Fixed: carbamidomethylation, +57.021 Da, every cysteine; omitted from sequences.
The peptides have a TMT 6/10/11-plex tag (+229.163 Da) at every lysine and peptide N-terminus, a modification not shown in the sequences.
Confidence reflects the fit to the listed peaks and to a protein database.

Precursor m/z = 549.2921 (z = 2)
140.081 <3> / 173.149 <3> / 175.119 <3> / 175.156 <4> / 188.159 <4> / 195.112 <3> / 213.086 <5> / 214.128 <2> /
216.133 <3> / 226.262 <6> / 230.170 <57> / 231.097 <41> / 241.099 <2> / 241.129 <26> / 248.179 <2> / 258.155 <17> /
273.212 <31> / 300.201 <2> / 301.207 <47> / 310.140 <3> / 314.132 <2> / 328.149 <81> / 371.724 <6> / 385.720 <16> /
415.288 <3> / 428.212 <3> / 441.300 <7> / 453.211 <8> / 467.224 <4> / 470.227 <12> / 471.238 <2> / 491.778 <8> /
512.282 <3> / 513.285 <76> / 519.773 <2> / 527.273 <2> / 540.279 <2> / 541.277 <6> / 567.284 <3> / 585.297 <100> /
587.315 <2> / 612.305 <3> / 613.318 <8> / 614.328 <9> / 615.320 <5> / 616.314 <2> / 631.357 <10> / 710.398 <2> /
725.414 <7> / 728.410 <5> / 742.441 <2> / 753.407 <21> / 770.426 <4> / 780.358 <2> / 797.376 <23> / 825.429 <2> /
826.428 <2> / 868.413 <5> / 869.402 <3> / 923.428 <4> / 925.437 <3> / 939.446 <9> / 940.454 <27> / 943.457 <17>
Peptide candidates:
1. APDTRPPD 98%
Elemental formula: C44[13C]4H77N12[15N]O16 | Theoretical neutral mass: 1096.5716 Da | Explained intensity: 68% | Bonds covered: 5 of 7 | Protein match: Transmembrane protein 51 (TMEM51, Q9NW97) | Taxon: Homo sapiens | Precursor neutral mass: 1096.570 Da | Residues whose order the peaks leave open: P2-D3, P7-D8
Assigned peaks:
231.097  y2 +PD
328.149  y3 +P
585.297  y5 +TR
797.376  y7 +PD
301.207  b1 +A
513.285  b3 +PD
614.328  b4 +T
385.720  b5²⁺ +R
213.086  y2-H2O
310.140  y3-H2O
467.224  y4-NH3
567.284  y5-H2O
753.407  b5-NH3
273.212  a1
195.112  internal PP
258.155  internal TR
314.132  internal PDT
230.170  whole tag

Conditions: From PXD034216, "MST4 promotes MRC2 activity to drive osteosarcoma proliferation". This sample is of Homo sapiens origin. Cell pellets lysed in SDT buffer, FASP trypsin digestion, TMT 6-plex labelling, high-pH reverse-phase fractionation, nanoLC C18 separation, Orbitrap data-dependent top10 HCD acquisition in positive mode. Conditions of this sample: strain: SaOS-2; material: osteosarcoma cells; tmt mix: MST4 overexpression and empty vector control, three replicates each. For digestion, trypsin was used. The peptide ions were fragmented by HCD; the mass spectrometer was Orbitrap Fusion.